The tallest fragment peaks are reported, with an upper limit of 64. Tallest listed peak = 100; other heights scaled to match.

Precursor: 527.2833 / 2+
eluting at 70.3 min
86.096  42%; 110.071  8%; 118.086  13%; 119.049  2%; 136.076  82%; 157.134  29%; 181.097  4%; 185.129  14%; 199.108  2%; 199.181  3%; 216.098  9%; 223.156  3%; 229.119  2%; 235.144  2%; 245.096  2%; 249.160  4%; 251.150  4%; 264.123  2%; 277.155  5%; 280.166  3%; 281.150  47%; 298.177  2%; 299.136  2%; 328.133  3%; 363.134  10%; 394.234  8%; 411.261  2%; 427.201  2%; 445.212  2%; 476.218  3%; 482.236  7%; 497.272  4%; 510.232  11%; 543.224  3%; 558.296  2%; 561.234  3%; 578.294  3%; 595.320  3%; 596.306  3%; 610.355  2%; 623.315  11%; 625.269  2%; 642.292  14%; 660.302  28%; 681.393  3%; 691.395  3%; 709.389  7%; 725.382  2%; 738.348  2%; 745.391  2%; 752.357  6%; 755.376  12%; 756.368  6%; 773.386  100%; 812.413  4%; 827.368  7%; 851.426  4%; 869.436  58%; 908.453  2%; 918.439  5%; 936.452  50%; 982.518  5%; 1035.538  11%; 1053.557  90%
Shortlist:
1. ALGSDLHIEV (confidence 99%)
Chemical formula: C46H76N12O16 | Calculated monoisotopic mass: 1052.5502 Da | Precursor mass error: +1.7 ppm | Backbone bonds with an ion: 7 of 9 | Source protein: Butyrophilin subfamily 3 member A3 (BTN3A3, O00478) | Neutral mass: 1052.552 Da | Order not fixed by the main ion series: H7-E9
Peak annotations:
- y1, 118.086
- y4, 497.272
- y5, 610.355
- y6, 725.382
- y7, 812.413
- y8, 869.436
- y9, 982.518
- b2, 185.129
- y2-H2O, 229.119
- y8-H2O, 851.426
- a2, 157.134
- p, 1053.557
- immonium L/I, 86.096
- immonium H, 110.071
Likely also present: SQM(+15.99)PTVIYV, charge 2, m/z 527.27; its peaks: b2 216.098, y2 281.150, b3 363.134, y3 394.234, b5 561.234, b6 660.302, b7 773.386, b8 936.452

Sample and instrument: Origin (species): Homo sapiens. Conditions of this sample: run type: fraction series; strain: SK-N-MC expressing HLA-A*02:01; material: cells; health: Ewing sarcoma; treatment: untreated; extract: HLA class I peptides (bb7.2 immunoprecipitation); fraction: 4. Undigested sample; no protease applied. Note that the instrument was Orbitrap Fusion.